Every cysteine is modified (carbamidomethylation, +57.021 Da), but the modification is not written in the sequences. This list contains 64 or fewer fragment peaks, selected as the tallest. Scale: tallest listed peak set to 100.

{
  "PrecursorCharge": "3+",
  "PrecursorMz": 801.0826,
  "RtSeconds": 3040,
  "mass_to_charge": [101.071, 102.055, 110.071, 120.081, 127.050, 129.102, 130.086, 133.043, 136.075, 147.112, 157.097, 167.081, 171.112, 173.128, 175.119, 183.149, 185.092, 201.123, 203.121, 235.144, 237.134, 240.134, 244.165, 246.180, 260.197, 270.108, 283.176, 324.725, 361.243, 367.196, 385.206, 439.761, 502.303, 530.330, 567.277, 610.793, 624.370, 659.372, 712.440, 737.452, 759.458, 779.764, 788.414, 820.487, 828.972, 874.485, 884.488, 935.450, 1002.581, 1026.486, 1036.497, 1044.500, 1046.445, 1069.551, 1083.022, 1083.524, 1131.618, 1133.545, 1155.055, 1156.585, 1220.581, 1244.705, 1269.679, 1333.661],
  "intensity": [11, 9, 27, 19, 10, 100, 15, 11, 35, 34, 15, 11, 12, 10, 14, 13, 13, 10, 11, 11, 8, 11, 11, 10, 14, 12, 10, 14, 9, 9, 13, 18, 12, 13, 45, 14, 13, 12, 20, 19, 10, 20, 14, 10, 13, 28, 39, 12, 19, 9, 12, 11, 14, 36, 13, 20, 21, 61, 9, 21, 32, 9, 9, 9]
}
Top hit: GDPIKILM(+15.99)PSLSPTM(+15.99)EEGNIVK (99%)
Mods: oxidation on M8 and oxidation on M15
Elemental formula: C104H177N25O35S2
Precursor mass error: -0.9 ppm
Share of listed intensity explained: 52%
Neutral mass: 2400.226 Da
Order taken from the database: G1-P3, I4-I6, P9-S10, G18-I20
Peak identities: 102.055 -> imm(E) | 129.102 -> y1-H2O | 130.086 -> y1-NH3 | 147.112 -> y1 | 246.180 -> y2 | 270.108 -> b3 | 385.206 -> int. PSLS | 502.303 -> int. KILM(+15.99) | 530.330 -> y5 | 567.277 -> y10(2+) | 610.793 -> y11(2+) | 624.370 -> b6 | 659.372 -> y6 | 712.440 -> int. PIKILM(+15.99) | 737.452 -> b7 | 788.414 -> y7 | 820.487 -> b8-CH4SO | 884.488 -> b8 | 935.450 -> y8 | 1036.497 -> y9 | 1069.551 -> y10-CH4SO | 1133.545 -> y10 | 1156.585 -> y11-CH4SO | 1220.581 -> y11 | 1333.661 -> y12

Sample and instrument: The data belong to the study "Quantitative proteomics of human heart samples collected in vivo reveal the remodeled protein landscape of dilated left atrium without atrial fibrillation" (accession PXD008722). The specimen is from Homo sapiens. Conditions of this sample: material: right atrium biopsy; clinical group: mitral valve regurgitation; fraction: 12. Protease used: trypsin. Instrument: Q Exactive; fragmentation: HCD.